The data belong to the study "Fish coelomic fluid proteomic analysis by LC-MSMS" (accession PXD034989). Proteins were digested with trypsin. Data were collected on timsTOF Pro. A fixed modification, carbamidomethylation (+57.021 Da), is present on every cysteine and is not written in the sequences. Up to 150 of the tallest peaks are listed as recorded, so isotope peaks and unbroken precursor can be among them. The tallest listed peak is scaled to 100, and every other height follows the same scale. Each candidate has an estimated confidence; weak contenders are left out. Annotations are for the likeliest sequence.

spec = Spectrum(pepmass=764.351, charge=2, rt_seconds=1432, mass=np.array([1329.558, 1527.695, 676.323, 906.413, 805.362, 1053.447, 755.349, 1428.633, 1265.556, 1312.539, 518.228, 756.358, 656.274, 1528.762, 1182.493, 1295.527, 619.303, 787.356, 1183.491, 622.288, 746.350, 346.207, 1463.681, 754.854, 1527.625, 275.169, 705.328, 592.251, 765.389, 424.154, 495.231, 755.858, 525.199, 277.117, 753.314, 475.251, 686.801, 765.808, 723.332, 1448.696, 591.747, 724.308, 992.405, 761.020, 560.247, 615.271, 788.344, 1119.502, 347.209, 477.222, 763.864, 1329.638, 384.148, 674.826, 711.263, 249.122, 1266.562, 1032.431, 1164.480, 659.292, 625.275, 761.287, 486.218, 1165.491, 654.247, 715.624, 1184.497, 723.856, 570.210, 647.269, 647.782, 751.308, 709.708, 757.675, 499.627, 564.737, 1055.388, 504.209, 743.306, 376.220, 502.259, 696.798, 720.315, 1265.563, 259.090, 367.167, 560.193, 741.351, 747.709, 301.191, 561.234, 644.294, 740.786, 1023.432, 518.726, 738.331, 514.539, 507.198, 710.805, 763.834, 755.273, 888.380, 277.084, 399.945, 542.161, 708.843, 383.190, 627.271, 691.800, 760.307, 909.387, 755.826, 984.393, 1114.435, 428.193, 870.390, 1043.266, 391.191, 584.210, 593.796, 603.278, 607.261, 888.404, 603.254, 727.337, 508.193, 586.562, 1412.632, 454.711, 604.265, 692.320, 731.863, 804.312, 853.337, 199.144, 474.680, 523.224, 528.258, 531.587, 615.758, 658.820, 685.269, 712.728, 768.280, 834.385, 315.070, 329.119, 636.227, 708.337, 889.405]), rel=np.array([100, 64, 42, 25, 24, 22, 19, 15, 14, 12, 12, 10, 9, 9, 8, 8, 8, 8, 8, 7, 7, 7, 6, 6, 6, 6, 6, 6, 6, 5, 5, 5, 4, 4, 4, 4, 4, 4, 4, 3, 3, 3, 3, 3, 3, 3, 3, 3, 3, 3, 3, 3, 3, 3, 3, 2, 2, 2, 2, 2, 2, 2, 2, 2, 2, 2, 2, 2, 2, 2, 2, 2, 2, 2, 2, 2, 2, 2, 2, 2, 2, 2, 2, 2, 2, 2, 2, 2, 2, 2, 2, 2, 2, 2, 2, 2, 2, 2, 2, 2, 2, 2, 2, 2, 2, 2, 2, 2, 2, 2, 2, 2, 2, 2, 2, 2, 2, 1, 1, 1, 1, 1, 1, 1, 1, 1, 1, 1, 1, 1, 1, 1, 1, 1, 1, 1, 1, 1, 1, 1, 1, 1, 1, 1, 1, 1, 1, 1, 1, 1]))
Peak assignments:
| m/z | ion |
|---|---|
| 275.17 | y2+ |
| 619.30 | y6+ |
| 676.32 | y7+ |
| 805.36 | y8+ |
| 906.41 | y9+ |
| 591.75 | y11++ |
| 1329.56 | y12+ |
| 1428.63 | y13+ |
| 199.14 | b2+ |
| 346.21 | b3+ |
| 475.25 | b4+ |
| 622.29 | b5+ |
| 723.33 | b6+ |
| 909.39 | b8+ |
| 1053.45 | b10+ |
| 1182.49 | b11+ |
| 659.29 | y7-NH3+ |
| 787.36 | y8-H2O+ |
| 788.34 | y8-NH3+ |
| 888.40 | y9-H2O+ |
| 518.23 | y10-H2O++ |
| 1265.56 | y12-CH4SO+ |
| 1312.54 | y12-NH3+ |
| 656.27 | y12-H2O++ |
| 604.27 | b5-H2O+ |
| 705.33 | b6-H2O+ |
| 1164.48 | b11-H2O+ |
| 755.35 | prec-H2O++ |
| 755.83 | prec-NH3++ |
| 1527.70 | prec+ |
| 249.12 | internal-FE-CO |
| 277.08 | internal-EM[+15.9949] |
| 277.12 | internal-FE |
| 424.15 | internal-FEM[+15.9949] |
| 525.20 | internal-FEM[+15.9949]T |
| 347.21 | b3+ isotope |
| 518.73 | y10-H2O++ isotope |
| 755.86 | prec-H2O++ isotope |
| 889.41 | y9-H2O+ isotope |
| 1165.49 | b11-H2O+ isotope |
| 1183.49 | b11+ isotope |
| 1184.50 | b11+ 2nd isotope |
| 1266.56 | y12-CH4SO+ isotope |
Suggested sequence: VVFEM[+15.9949]TEGGSEAQK
P(correct): 0.99
Elemental formula: C64H102N16O25S; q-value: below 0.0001; Source protein: Angiotensinogen (LOC113057014, A0A6P6L5F8); Protein positions: 402-415; Precursor neutral mass: 1526.687 Da